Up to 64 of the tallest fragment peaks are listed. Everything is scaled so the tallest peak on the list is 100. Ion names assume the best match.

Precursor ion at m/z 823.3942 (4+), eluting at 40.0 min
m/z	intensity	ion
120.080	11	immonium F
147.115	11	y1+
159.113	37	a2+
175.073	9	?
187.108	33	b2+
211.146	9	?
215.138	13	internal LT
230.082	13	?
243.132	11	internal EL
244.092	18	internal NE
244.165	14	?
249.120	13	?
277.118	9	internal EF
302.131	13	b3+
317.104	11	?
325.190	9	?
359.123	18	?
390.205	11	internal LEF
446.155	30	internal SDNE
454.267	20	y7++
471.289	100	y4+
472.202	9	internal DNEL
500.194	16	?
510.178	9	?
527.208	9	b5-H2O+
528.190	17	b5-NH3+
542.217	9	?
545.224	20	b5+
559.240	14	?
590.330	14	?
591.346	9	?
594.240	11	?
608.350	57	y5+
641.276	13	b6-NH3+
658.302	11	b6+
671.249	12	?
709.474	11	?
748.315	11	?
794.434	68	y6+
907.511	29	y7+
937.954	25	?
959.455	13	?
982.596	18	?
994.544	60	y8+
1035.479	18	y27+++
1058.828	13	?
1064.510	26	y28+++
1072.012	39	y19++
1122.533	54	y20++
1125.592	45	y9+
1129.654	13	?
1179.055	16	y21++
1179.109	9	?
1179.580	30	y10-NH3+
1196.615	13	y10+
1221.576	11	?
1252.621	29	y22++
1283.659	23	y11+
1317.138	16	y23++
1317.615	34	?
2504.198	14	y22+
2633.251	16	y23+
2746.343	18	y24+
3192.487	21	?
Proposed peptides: {"VSDNELEFLTGSDKIDDESAMSLWHPNLK": 0.99}
Modified residues: none
Chemical formula: C143H220N36O51S
Precursor mass error: +0.9 ppm
Species: Actinidia chinensis
Observed mass: 3289.548 Da

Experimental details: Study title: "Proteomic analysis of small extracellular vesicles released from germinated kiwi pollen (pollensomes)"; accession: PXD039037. The specimen is from Actinidia chinensis. Sample conditions: material: extracellular vesicles from pollen; treatment: germinated pollen; medium: germination medium (10% sucrose, boric acid, calcium nitrate). Digested with trypsin. What were the spectra measured on? TripleTOF 6600.